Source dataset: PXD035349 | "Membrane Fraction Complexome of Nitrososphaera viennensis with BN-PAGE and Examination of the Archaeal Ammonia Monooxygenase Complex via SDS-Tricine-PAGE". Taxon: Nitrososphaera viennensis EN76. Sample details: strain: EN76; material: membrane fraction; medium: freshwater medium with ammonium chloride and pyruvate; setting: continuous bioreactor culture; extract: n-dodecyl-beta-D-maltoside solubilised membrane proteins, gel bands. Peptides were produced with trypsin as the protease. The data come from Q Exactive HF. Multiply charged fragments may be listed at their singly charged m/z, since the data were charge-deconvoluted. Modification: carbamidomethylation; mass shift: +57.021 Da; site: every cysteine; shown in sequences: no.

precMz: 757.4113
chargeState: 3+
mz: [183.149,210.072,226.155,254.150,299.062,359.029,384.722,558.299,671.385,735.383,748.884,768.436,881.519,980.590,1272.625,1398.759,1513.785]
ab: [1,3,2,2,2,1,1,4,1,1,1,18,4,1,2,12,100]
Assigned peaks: 558.30 [y6], 671.39 [y7], 768.44 [y8], 384.72 [y8^2], 881.52 [y9], 980.59 [y10], 254.15 [b2], 1272.63 [b11-18], 226.16 [a2]
Candidate sequences:
- [+26.0157]-QVVDPSKDFTFVLPIGASAPR [0.40]